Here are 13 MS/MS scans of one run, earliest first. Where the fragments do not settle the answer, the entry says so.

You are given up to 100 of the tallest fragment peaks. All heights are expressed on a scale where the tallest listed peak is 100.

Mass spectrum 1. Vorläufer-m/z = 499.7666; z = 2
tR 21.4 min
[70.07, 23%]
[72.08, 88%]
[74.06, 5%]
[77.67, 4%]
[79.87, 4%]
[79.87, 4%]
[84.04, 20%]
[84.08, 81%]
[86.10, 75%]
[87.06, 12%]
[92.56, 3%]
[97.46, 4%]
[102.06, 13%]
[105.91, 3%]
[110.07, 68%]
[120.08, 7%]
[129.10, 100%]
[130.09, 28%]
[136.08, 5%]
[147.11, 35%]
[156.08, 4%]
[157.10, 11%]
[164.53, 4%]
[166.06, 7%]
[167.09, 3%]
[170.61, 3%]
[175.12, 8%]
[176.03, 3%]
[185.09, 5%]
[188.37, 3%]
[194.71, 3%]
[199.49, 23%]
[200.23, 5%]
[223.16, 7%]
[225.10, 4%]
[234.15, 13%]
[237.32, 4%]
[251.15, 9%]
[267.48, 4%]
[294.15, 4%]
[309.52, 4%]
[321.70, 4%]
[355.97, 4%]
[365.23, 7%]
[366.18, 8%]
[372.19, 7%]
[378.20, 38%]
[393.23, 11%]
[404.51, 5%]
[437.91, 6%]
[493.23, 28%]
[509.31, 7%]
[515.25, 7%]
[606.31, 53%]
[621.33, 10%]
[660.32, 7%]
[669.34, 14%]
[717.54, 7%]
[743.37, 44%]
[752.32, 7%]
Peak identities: a2 (129.10), immonium V (72.08), immonium K-NH3 (84.08), immonium L/I (86.10), immonium H (110.07), y6 (606.31), y7 (743.37), y4 (378.20), y1 (147.11), y5 (493.23), y1-NH3 (130.09), y2 (234.15), b2 (157.10), b4 (393.23), b6 (621.33), int HI (251.15), int HID (366.18), y7^2 (372.19), int HI-CO (223.16), a4 (365.23), int GVH (294.15)
Top hit: VGVHIDSGSK
Estimated probability: 99%
Modifications: none
Bond coverage: 7 of 9
Order not fixed by the main ion series: V1-G2, S7-G8

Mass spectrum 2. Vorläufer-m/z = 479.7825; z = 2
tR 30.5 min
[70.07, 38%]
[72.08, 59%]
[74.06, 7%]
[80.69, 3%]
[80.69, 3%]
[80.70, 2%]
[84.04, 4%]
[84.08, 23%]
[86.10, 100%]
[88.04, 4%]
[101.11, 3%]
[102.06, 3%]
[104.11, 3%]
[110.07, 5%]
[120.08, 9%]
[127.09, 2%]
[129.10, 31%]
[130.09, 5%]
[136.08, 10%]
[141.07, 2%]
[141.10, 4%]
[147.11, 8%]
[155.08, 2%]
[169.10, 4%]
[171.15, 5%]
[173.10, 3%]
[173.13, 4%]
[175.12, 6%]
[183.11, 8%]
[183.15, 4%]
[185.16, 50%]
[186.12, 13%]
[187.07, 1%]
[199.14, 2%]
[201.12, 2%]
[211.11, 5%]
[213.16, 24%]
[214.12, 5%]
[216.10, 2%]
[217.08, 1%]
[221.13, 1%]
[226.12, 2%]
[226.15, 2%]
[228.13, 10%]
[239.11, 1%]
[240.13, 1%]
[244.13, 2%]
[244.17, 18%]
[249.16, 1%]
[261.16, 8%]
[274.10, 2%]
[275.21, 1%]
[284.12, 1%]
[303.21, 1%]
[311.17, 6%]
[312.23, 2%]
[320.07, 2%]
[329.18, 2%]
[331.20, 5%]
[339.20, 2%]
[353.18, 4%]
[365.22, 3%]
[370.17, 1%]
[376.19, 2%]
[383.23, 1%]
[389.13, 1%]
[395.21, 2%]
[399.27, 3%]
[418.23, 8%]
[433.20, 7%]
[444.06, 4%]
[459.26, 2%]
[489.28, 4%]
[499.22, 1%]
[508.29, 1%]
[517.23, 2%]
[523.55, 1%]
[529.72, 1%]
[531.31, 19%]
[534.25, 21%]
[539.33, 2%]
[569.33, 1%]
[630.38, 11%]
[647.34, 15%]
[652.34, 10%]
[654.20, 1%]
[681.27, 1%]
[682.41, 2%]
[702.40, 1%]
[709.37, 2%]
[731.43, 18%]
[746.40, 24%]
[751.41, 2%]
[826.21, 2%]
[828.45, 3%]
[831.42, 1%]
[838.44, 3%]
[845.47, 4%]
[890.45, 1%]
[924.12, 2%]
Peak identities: immonium L/I (86.10), immonium V (72.08), int VI-CO (185.16), immonium P (70.07), y1-H2O (129.10), int VI (213.16), immonium K-NH3 (84.08), y5 (531.31), y7 (731.43), y2 (244.17), y6 (630.38), b2 (228.13), y4 (418.23), int TV-H2O (183.11), y1 (147.11), immonium T (74.06), b3-H2O (311.17), b2-NH3 (211.11), y1-NH3 (130.09), y3 (331.20), y8 (845.47), int TV-CO (173.13), y8-NH3 (828.45), immonium K (101.11), y2-H2O (226.15), int TV (201.12), b3 (329.18), int NT (216.10)
Top hit: LNTVISSPK
Estimated probability: 99%
Modifications: none
Bond coverage: 8 of 8
Order not fixed by the main ion series: none
Probably co-isolated: NVVVGESVYGEKR, 3+, precursor 479.26. Ions: y1 (175.12), b2 (214.12), y2 (303.21), y4 (489.28), y5 (652.34), y6 (751.41), y7 (838.44)

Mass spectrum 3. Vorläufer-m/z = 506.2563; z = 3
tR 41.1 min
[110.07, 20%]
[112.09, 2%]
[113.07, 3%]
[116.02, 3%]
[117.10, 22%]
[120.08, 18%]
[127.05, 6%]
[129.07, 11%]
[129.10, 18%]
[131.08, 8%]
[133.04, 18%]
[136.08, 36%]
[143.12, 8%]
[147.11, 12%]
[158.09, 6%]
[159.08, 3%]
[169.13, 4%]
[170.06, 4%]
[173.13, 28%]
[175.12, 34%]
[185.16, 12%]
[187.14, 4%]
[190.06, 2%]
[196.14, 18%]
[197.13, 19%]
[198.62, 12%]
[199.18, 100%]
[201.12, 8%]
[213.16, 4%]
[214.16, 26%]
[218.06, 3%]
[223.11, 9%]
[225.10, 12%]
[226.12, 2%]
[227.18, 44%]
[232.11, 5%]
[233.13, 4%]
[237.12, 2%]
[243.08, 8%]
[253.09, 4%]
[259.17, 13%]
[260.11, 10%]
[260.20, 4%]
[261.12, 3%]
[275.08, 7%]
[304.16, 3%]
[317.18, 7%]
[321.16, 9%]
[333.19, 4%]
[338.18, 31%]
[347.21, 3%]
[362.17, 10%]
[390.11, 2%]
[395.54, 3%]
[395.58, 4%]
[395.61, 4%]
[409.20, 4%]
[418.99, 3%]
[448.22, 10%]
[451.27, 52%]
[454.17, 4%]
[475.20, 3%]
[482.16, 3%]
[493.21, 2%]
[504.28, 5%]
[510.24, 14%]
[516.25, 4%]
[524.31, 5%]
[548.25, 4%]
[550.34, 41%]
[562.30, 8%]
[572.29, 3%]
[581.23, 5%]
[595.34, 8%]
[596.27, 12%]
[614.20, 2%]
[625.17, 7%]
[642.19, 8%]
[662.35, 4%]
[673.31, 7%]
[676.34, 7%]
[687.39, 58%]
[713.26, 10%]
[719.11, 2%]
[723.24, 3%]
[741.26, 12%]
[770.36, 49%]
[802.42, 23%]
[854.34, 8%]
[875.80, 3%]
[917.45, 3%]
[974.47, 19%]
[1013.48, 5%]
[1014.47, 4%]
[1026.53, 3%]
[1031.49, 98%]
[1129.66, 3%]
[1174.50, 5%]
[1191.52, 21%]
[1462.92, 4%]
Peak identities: a2 (199.18), y9 (1031.49), y5 (687.39), y3 (451.27), b2 (227.18), y4 (550.34), immonium Y (136.08), y1 (175.12), y2 (338.18), y6 (802.42), y10 (1191.52), immonium H (110.07), y8 (974.47), immonium C(cam) (133.04), y10^2 (596.27), int DH-CO (225.10), int LV-CO (185.16), int VC(+57.02) (260.11), y2-NH3 (321.16), int C(+57.02)GG (275.08), y1-NH3 (158.09), int VC(+57.02)-CO (232.11), y9-H2O (1013.48), y10-NH3 (1174.50), int DH (253.09), y9^2 (516.25), y9-NH3 (1014.47), int LV (213.16), y7 (917.45), int C(+57.02)G (218.06), int C(+57.02)GGD (390.11), immonium R-NH3 (112.09), int C(+57.02)G-CO (190.06)
Top hit: LLVC(+57.02)GGDDHVIYR
Estimated probability: 99%
Modifications: carbamidomethylation on C4
Bond coverage: 11 of 12
Order not fixed by the main ion series: none

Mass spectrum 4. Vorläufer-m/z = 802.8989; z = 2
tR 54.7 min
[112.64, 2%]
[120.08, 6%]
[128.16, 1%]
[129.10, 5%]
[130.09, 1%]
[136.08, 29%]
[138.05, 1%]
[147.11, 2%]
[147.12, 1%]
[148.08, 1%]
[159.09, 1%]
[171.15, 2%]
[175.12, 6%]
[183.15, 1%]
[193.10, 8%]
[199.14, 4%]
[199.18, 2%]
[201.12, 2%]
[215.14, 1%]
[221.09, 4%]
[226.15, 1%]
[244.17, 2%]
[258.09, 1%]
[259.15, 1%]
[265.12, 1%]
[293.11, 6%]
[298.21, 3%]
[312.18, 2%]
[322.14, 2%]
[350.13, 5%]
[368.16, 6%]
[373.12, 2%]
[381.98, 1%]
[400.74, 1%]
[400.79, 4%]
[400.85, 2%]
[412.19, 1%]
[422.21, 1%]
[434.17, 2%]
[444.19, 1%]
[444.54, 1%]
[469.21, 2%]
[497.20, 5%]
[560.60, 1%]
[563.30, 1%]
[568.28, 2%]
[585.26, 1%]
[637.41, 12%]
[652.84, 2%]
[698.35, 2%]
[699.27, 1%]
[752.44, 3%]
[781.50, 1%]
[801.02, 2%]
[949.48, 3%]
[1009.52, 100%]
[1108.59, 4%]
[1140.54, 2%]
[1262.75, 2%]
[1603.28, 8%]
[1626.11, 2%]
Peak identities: y8 (1009.52), immonium Y (136.08), y5 (637.41), int GY-CO (193.10), b3 (368.16), immonium F (120.08), int YE (293.11), y1 (175.12), int GYE (350.13), b4 (497.20), y9 (1108.59), int GY (221.09), y6 (752.44), int PC(+57.02)D (373.12), y2 (312.18), a4 (469.21), int PC(+57.02)DVLL (698.35), int YE-CO (265.12), int PC(+57.02) (258.09)
Top hit: FGYEVPC(+57.02)DVLLHR
Estimated probability: 99%
Modifications: carbamidomethylation on C7
Bond coverage: 7 of 12
Order not fixed by the main ion series: F1-Y3, P6-C7, V9-L11

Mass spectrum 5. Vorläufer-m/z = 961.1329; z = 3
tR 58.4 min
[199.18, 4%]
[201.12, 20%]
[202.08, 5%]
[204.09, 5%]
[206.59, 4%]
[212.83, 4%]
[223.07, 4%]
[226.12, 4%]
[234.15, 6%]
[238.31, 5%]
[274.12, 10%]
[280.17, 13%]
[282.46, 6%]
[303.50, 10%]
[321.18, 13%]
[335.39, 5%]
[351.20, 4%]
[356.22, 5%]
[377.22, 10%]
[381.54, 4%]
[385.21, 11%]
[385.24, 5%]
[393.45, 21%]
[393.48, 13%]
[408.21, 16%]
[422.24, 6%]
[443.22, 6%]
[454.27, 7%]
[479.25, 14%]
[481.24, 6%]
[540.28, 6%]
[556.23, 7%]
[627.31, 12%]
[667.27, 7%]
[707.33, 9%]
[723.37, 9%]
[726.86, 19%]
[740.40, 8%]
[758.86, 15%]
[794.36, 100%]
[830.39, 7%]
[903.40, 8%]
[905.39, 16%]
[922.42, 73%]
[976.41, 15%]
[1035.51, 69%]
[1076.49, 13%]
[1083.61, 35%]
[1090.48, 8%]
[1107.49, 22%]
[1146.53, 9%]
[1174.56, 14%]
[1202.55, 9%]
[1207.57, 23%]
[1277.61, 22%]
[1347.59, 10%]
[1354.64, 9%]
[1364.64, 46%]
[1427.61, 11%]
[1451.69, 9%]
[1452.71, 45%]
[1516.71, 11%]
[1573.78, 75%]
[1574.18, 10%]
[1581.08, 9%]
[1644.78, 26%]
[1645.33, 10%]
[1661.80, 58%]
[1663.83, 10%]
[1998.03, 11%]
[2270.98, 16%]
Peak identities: y8 (794.36), y9 (922.42), y10 (1035.51), y16 (1661.80), y13 (1364.64), y16-NH3 (1644.78), y12 (1277.61), b11 (1107.49), int LS (201.12), y4 (408.21), y9-NH3 (905.39), y5 (479.25), y3 (321.18), int PSLSNQ (627.31), y13-NH3 (1347.59), y7 (707.33), b12-H2O (1202.55), y11-NH3 (1146.53), b9-H2O (830.39), b5-H2O (454.27), int LSNQ (443.22), y2 (234.15), b4 (385.24), int SN (202.08)
Top hit: ALLSSSSDSC(+57.02)VLPSLSNQLQSNNASSSK
Estimated probability: 90%
Modifications: carbamidomethylation on C10
Bond coverage: 13 of 27
Order not fixed by the main ion series: A1-S4, S5-V11, P13-L15, N17-Q18, S27-K28

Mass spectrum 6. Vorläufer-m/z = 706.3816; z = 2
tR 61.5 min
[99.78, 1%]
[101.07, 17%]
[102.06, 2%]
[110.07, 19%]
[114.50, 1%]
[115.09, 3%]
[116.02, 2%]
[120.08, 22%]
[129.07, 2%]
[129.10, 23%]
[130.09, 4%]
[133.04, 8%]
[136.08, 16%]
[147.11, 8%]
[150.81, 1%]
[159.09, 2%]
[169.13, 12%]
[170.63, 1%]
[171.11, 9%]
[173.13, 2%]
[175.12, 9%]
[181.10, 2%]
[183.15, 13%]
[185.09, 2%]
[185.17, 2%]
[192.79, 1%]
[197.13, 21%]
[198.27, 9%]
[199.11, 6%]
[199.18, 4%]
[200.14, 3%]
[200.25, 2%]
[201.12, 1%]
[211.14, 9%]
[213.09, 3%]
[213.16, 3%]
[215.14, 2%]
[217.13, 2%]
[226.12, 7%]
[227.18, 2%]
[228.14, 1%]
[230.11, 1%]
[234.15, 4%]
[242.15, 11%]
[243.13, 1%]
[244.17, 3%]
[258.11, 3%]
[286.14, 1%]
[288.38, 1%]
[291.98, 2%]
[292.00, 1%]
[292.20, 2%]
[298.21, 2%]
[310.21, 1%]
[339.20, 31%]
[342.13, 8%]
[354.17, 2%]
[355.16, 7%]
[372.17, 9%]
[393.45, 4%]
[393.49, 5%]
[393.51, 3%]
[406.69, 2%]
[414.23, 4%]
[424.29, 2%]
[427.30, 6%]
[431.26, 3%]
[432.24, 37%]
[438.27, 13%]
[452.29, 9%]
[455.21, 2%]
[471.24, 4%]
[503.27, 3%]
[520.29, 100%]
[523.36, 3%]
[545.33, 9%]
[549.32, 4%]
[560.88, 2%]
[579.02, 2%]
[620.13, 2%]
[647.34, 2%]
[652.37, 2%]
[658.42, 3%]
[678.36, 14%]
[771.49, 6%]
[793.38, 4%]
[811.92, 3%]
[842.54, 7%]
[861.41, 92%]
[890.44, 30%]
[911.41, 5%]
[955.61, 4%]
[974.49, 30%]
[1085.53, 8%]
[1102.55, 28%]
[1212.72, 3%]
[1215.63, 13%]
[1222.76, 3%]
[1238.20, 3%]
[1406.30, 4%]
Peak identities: y4 (520.29), y7 (861.41), int PIQ (339.20), y8 (974.49), y9 (1102.55), immonium F (120.08), b2 (197.13), immonium Q (101.07), int PI-CO (183.15), y10 (1215.63), b4 (438.27), a2 (169.13), int IQ (242.15), int PIQL (452.29), y1 (175.12), int PI (211.14), y9-NH3 (1085.53), int PED (342.13), int DP (213.09), y4-NH3 (503.27), int LPED (455.21), immonium E (102.06), b3-H2O (292.20), int DP-CO (185.09), b3 (310.21)
Top hit: VPIQLPEDPFTR
Estimated probability: 99%
Modifications: none
Bond coverage: 6 of 11
Order not fixed by the main ion series: V1-P2, P6-D8, P9-T11

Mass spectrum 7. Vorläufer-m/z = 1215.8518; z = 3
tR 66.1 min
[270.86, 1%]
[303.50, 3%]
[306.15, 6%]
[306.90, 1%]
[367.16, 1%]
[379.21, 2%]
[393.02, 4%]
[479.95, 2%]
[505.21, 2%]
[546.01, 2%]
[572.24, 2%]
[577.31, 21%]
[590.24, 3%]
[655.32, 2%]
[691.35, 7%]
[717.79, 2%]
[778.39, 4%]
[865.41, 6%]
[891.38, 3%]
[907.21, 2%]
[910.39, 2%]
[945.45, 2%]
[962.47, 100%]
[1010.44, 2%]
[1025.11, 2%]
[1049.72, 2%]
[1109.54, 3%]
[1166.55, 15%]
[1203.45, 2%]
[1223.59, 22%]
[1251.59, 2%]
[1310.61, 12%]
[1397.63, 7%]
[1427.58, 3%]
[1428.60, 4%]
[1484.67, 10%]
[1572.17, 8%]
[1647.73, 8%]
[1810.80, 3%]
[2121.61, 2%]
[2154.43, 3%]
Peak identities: y9 (962.47), y12 (1223.59), y5 (577.31), y11 (1166.55), y13 (1310.61), y15 (1484.67), y16 (1647.73), y14 (1397.63), y6 (691.35), b3 (306.15), y8 (865.41), b16 iso1 (1428.60), y7 (778.39), y10 (1109.54), b10-H2O (891.38), b16 (1427.58), b7-H2O (590.24), y17 (1810.80), b11 (1010.44), y3 (379.21), y9-NH3 (945.45)
Top hit: TGFMGGGPGFTGGTSDYTSGYYSSSGGFPSSNPTGFR
Estimated probability: 90%
Modifications: none
Bond coverage: 17 of 36
Order not fixed by the main ion series: T1-F3, M4-T11, G12-D16, Y17-G20, P33-T34, G35-R37

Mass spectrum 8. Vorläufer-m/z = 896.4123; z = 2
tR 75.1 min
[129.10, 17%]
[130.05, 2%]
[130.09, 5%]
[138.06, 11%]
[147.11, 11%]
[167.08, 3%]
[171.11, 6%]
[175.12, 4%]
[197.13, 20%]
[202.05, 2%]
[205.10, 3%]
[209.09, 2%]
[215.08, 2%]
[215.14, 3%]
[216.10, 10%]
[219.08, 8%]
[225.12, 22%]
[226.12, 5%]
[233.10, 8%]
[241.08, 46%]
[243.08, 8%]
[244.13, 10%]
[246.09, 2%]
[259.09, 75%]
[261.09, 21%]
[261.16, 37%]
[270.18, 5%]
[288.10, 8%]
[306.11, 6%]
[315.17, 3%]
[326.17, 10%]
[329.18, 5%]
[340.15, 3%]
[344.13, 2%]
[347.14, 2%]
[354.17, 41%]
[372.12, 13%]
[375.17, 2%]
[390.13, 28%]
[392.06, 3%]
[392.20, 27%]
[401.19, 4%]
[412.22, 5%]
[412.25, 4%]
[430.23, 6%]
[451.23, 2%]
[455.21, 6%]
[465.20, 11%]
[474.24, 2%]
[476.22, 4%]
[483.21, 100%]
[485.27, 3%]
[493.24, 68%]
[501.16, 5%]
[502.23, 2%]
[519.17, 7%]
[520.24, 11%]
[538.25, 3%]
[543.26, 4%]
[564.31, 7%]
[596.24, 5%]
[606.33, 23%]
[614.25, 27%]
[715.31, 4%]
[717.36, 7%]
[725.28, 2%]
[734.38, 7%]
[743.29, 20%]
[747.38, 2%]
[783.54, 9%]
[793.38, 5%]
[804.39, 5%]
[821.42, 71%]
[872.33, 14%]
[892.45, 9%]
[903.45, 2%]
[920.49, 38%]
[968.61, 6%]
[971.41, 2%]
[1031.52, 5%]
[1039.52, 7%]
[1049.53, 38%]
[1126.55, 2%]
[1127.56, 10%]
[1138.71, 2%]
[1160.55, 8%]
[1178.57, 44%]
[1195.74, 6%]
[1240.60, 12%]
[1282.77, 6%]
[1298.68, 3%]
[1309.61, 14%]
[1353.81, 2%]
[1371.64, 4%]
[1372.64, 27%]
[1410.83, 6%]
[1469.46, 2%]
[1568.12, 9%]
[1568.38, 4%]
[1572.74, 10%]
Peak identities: b4 (483.21), int EE (259.09), y7 (821.42), y4 (493.24), int EE-H2O (241.08), y10 (1178.57), b3 (354.17), y9 (1049.53), y8 (920.49), y2 (261.16), int EEM (390.13), b5 (614.25), y3 (392.20), y5 (606.33), b2 (225.12), int EM (261.09), a2 (197.13), b6 (743.29), y1-H2O (129.10), b7 (872.33), y11 (1309.61), int EEM-H2O (372.12), b4-H2O (465.20), y1 (147.11), y2-NH3 (244.13), int SQ (216.10), a3 (326.17), y10-H2O (1160.55), int TM (233.10), int EM-H2O (243.08), y6 (734.38), y6-NH3 (717.36), int EEME (519.17), a4 (455.21), int SQIT (430.23), b5-H2O (596.24), y9-H2O (1031.52), int SQI (329.18), y1-NH3 (130.09), y7-NH3 (804.39), y4-NH3 (476.22), int VSQ (315.17), int IT (215.14), int TM-CO (205.10), b6-H2O (725.28), int TMN (347.14), b8 (971.41), y3-NH3 (375.17), int TM-H2O (215.08), int MN (246.09), int QITM (474.24)
Top hit: (-17.03)-QLEEMEEVSQITMNK
Estimated probability: 99%
Modifications: cyclisation to pyroglutamate on the N-terminus
Bond coverage: 13 of 14
Order not fixed by the main ion series: Q1-L2
Probably co-isolated: AM(+15.99)SIMNSFVNDIFER, 2+, precursor 895.42. Ions: y1 (175.12), b2 (219.08), b3 (306.11), y3 (451.23), y4 (564.31), y6 (793.38), y7 (892.45), y8 (1039.52), y9 (1126.55), y10 (1240.60), y11 (1371.64)

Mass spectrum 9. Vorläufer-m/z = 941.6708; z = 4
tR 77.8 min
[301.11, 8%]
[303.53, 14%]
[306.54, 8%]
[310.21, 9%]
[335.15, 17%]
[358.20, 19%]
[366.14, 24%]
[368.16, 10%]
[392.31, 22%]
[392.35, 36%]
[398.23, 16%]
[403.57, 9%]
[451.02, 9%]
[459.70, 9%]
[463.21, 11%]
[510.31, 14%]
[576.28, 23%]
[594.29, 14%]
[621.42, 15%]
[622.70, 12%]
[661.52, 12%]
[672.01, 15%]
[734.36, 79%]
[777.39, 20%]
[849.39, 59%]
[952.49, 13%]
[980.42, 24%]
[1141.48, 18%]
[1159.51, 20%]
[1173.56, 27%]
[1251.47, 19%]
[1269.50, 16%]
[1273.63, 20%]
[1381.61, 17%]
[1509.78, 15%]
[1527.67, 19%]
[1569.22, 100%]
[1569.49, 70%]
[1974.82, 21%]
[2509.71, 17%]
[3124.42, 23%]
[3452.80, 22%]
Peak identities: y29^2 (1569.22), y6 (734.36), y7 (849.39), y8 (980.42), y4 (576.28), y14 (1527.67), b11-NH3 (1251.47), b12 (1381.61), y2 (335.15), y3 (463.21), int GEN (301.11)
Top hit: TTNFYNGPDEELLITDGENLGGTFNAMDGTLQC(+57.02)R
Estimated probability: 90%
Modifications: carbamidomethylation on C33
Bond coverage: 9 of 33
Order not fixed by the main ion series: T1-Y5, N6-L12, L13-L20, G21-A26, G29-T30, C33-R34

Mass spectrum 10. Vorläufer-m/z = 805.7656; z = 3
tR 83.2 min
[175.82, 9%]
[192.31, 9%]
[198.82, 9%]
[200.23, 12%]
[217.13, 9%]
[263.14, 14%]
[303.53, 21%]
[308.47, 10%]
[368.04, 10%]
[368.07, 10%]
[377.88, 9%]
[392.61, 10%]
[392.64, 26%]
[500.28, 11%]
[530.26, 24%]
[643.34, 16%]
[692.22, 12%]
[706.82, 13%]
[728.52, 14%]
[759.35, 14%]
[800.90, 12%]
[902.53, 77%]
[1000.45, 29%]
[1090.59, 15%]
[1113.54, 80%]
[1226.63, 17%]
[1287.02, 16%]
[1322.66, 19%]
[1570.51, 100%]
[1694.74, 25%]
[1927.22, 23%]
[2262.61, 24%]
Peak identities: b10 (1113.54), y8 (902.53), b9 (1000.45), int PFVDA (530.26), b11 (1226.63), int PFVDAI (643.34), y10 (1090.59), b2 (263.14), b6 (759.35)
Top hit: VYIDMHSPGIIVGMPFVDAILK
Estimated probability: 90%
Modifications: none
Bond coverage: 7 of 21
Order not fixed by the main ion series: V1-Y2, I3-H6, S7-G9, G13-M14, P15-K22

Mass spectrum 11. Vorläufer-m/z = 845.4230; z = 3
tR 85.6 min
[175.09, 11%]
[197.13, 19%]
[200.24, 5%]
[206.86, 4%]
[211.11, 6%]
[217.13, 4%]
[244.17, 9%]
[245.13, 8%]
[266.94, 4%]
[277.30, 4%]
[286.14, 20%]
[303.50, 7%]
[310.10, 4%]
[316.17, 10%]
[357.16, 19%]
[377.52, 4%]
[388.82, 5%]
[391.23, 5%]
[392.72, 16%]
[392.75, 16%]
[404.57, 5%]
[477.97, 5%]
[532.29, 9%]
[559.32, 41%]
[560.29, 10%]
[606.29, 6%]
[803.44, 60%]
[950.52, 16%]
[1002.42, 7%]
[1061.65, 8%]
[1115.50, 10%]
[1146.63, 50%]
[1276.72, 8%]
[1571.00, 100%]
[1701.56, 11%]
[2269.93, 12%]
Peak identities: y7 (803.44), y10 (1146.63), y5 (559.32), int C(+57.02)PV (357.16), y8 (950.52), a2 (175.09), int PFPAF (560.29), int FPA (316.17), b11 (1115.50), y2 (244.17), b10 (1002.42), y3 (391.23)
Top hit: AMEEAGNLDAIIC(+57.02)PVFPFPAFPK
Estimated probability: 90%
Modifications: carbamidomethylation on C13
Bond coverage: 8 of 22
Order not fixed by the main ion series: A1-A10, I12-C13, P14-V15, P17-F18, P19-A20, P22-K23

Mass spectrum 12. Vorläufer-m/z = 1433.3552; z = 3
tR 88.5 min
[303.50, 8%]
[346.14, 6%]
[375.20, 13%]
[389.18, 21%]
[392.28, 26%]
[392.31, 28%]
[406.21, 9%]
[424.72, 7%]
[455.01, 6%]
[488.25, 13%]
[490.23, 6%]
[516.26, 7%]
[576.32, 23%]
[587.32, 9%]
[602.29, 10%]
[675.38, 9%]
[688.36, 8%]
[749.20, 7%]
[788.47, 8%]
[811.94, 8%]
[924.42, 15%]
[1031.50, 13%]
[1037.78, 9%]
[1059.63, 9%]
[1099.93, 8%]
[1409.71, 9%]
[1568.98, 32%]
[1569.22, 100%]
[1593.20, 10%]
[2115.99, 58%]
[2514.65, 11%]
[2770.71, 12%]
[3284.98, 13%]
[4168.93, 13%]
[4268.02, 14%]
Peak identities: y5 (576.32), y3-NH3 (389.18), b7 (924.42), b3 (375.20), int PQYV (488.25), y6 (675.38), y10 (1059.63), int PQYVV (587.32), y3 (406.21), y7 (788.47), int PQYVVT (688.36), b4 (490.23)
Top hit: NFLDTFWINPQYVVTVEDPDEDDDENKGTLIVGLMQK
Estimated probability: 60%
Other candidates: other (40%)

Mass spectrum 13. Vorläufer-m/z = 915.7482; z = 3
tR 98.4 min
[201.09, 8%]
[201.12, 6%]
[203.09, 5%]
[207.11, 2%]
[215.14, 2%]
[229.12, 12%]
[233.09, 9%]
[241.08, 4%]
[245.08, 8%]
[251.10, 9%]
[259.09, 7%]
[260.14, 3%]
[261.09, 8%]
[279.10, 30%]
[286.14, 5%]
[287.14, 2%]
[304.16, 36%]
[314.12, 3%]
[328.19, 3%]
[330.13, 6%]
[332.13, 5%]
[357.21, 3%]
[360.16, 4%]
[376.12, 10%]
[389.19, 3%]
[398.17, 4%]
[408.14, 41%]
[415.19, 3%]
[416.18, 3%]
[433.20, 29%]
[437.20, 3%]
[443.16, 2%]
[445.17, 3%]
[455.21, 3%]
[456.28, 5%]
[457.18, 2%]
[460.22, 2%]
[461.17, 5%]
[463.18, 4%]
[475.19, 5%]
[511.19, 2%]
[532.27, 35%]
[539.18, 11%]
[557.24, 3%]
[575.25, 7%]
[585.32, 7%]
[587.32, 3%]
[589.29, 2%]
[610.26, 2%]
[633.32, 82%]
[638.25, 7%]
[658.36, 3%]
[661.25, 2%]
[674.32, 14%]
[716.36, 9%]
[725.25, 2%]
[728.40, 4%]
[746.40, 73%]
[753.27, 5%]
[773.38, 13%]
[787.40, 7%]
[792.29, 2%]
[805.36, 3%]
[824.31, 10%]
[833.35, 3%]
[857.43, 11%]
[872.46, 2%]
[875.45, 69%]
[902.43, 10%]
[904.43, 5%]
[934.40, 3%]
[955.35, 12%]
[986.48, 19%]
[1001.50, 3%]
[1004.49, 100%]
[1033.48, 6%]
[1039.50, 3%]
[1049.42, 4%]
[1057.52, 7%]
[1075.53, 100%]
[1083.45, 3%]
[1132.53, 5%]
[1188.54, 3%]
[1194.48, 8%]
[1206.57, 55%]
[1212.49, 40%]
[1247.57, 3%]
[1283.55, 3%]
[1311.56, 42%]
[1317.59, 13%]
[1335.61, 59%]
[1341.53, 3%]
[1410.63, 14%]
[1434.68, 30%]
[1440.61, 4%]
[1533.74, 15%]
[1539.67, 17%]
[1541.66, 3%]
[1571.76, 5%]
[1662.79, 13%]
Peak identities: y8 (1004.49), y9 (1075.53), y5 (633.32), y6 (746.40), y7 (875.45), y11 (1335.61), y10 (1206.57), b11 (1311.56), b3 (408.14), b10 (1212.49), y2 (304.16), y4 (532.27), y12 (1434.68), b2 (279.10), y3 (433.20), y8-H2O (986.48), b13 (1539.67), y13 (1533.74), b12 (1410.63), y14 (1662.79), y11-H2O (1317.59), b8 (955.35), int EV (229.12), b4 (539.18), y7-H2O (857.43), int DEM (376.12), b7 (824.31), a2 (251.10), b10-H2O (1194.48), b2-H2O (261.09), int AE (201.09), int DE (245.08), int EE (259.09), y9-H2O (1057.52), b5 (638.25), int AEE (330.13), int TV (201.12), int KEVV (456.28), int DEMV (475.19), b6 (753.27), int EMAE (461.17), int EMA (332.13), int VDA (286.14), int AM (203.09), int EE-H2O (241.08), int EMV (360.16), y6-H2O (728.40), int KEV (357.21), b9 (1083.45), int MKE (389.19), int EMA-H2O (314.12), y3-H2O (415.19), int EVV (328.19), int MK (260.14), y3-NH3 (416.18), int AMKE (460.22), a4 (511.19), y2-NH3 (287.14), int LT (215.14), a5 (610.26)
Top hit: YDEMVDAMKEVVEMAEELTVEER
Estimated probability: 99%
Modifications: none
Bond coverage: 20 of 22
Order not fixed by the main ion series: Y1-D2, E22-R23

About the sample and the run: This sample is of Schistosoma mansoni origin. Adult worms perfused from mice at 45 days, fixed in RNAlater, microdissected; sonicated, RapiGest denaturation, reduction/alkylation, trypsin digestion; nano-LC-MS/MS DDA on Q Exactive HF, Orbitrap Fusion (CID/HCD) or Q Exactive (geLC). Proteolysis was carried out with trypsin.